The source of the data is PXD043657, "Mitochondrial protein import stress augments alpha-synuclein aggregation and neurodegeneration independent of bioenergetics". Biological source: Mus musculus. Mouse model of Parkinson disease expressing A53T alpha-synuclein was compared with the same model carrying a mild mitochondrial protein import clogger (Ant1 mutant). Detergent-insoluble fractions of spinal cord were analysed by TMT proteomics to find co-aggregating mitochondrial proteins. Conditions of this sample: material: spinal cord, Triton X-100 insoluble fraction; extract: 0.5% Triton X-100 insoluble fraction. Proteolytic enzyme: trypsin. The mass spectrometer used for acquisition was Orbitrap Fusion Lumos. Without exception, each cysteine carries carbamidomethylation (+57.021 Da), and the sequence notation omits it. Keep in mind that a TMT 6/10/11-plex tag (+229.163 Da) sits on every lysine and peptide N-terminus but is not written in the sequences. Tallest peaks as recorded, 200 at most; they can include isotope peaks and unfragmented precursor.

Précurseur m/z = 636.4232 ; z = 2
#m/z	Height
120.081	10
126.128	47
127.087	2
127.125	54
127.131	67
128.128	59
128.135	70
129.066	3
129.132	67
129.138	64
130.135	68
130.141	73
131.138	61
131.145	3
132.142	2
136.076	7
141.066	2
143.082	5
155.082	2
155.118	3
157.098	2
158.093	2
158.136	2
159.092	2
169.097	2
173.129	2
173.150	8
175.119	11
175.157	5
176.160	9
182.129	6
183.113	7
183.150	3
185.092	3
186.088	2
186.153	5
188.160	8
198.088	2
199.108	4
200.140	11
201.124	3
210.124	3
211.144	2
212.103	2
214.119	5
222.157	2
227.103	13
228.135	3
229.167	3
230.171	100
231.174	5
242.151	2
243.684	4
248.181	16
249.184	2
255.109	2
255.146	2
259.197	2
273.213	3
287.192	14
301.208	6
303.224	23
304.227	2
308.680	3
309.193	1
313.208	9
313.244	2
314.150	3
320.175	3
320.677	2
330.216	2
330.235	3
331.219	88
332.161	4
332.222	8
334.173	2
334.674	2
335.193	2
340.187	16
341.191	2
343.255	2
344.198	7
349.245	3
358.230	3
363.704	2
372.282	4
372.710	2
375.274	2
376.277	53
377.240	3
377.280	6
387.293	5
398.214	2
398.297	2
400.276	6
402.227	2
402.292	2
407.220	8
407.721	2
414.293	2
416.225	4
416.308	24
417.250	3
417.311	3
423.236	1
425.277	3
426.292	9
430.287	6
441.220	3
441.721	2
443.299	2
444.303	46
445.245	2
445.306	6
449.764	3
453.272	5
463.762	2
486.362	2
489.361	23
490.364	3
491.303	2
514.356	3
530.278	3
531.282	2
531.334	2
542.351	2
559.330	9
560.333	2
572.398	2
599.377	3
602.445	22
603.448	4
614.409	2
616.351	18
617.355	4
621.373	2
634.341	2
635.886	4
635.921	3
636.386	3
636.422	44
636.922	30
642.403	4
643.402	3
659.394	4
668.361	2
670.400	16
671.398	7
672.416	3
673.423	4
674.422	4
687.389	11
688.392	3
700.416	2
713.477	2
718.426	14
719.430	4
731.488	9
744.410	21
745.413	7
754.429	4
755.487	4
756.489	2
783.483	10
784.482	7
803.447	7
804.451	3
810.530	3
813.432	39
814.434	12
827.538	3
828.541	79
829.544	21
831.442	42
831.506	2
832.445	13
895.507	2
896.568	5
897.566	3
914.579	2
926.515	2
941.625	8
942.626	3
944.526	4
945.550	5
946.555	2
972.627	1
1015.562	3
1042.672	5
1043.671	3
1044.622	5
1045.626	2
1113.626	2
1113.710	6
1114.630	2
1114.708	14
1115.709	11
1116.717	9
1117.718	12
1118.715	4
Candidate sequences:
- TIPELLK [0.99]
Mods: only the fixed ones; Chemical formula: C54[13C]8H108N10[15N]2O15; Error: +4.1 ppm; Bonds covered: 6 of 6; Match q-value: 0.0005; Order not shown by the fragments: none
Marked peaks: 126.13 -> reporter, 127.13 -> reporter, 127.13 -> reporter, 128.13 -> reporter, 128.14 -> reporter, 129.13 -> reporter, 129.14 -> reporter, 130.14 -> reporter, 130.14 -> reporter, 131.14 -> reporter, 131.15 -> reporter, 132.14 -> reporter isotope, 230.17 -> whole tag, 231.17 -> whole tag isotope, 303.22 -> a1, 304.23 -> a1 isotope, 331.22 -> b1, 332.22 -> b1 isotope, 340.19 -> internal IPE, 341.19 -> internal IPE isotope, 376.28 -> y1, 377.28 -> y1 isotope, 416.31 -> a2, 417.31 -> a2 isotope, 426.29 -> b2-H2O, 444.30 -> b2, 445.31 -> b2 isotope, 453.27 -> internal IPEL, 489.36 -> y2, 490.36 -> y2 isotope, 602.45 -> y3, 603.45 -> y3 isotope, 636.42 -> parent++, 636.92 -> parent++ isotope, 642.40 -> a4, 643.40 -> a4 isotope, 670.40 -> b4, 671.40 -> b4 isotope, 713.48 -> y4-H2O, 731.49 -> y4, 755.49 -> a5, 756.49 -> a5 isotope, 783.48 -> b5, 784.48 -> b5 isotope, 810.53 -> y5-H2O, 828.54 -> y5, 829.54 -> y5 isotope, 896.57 -> b6, 897.57 -> b6 isotope, 941.63 -> y6, 942.63 -> y6 isotope